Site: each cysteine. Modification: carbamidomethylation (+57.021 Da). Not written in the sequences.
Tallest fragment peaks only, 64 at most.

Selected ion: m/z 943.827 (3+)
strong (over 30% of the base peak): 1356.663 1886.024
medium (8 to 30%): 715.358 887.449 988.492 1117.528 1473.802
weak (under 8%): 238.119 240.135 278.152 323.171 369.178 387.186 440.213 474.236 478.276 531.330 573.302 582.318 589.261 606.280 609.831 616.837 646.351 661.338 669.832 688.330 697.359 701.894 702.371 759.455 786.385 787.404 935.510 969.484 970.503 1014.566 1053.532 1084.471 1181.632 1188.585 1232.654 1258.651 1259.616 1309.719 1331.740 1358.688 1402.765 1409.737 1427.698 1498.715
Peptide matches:
* LKAFLADPSAFAVAAPAAETTAPAAAEEK (prob. 0.99)
Modified residues: none
Intensity explained: 59%
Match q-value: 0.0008
Taxon: Nematostella vectensis
Fragment ions: internal AAP 240.135, internal PAAE 369.178, y(3)-H2O+ 387.186, internal PAAAE 440.213, internal PSAFA 474.236, internal PSAFAV 573.302, b(12)++ 616.837, y(14)-H2O++ 669.832, y(7)-H2O+ 697.359, b(14)++ 701.894, y(7)+ 715.358, b(7)+ 759.455, y(8)+ 786.385, y(9)+ 887.449, y(10)-H2O+ 970.503, y(10)+ 988.492, b(10)+ 1014.566, y(11)+ 1117.528, y(12)+ 1188.585, b(12)+ 1232.654, y(13)+ 1259.616, b(13)+ 1331.740, y(14)+ 1356.663, y(28)++ 1358.688, b(14)+ 1402.765, y(15)+ 1427.698, b(15)+ 1473.802, y(16)+ 1498.715

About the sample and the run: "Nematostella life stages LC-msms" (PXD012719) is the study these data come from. This one is from Nematostella vectensis. Cleaved with trypsin. The measurements were made on Q Exactive. Fragments with a clear isotope pattern were recalculated as singly charged ions.